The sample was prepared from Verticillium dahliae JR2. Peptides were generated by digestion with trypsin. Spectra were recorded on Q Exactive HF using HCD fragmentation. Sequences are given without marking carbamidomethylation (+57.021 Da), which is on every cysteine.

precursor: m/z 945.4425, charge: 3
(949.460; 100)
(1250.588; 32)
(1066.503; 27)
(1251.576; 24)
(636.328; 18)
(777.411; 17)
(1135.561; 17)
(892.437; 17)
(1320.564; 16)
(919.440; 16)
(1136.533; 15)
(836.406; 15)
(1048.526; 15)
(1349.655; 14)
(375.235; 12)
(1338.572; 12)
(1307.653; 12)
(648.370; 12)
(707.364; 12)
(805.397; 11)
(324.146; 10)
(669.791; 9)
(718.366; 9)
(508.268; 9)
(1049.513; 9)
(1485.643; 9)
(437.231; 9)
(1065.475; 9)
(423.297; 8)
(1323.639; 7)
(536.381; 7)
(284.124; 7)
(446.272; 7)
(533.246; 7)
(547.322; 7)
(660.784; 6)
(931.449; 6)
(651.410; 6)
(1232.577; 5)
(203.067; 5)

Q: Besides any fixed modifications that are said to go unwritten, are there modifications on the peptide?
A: Nope.

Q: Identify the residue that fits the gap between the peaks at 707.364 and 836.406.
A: A residue mass of 129.043, that of glutamate (E), matches the observed gap of 129.042.

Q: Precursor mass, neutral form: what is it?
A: Evaluating 3 × (m/z − 1.00728) gives 2833.306 Da.

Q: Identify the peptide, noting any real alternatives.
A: HWIAQAENDADSFVDSVGDETTASLR
Match probability: 90%

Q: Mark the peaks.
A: {"203.067": "int. DS", "324.146": "b2", "375.235": "y3", "437.231": "b3", "446.272": "y4", "508.268": "b4", "533.246": "b9 2+", "547.322": "y5", "636.328": "b5", "648.370": "y6", "660.784": "b12-H2O 2+", "669.791": "b12 2+", "707.364": "b6", "777.411": "y7", "836.406": "b7", "892.437": "y8", "931.449": "y9-H2O", "949.460": "y9", "1048.526": "y10", "1065.475": "b9", "1135.561": "y11", "1232.577": "y12-H2O", "1250.588": "y12", "1320.564": "b12-H2O", "1338.572": "b12", "1349.655": "y13", "1485.643": "b13"}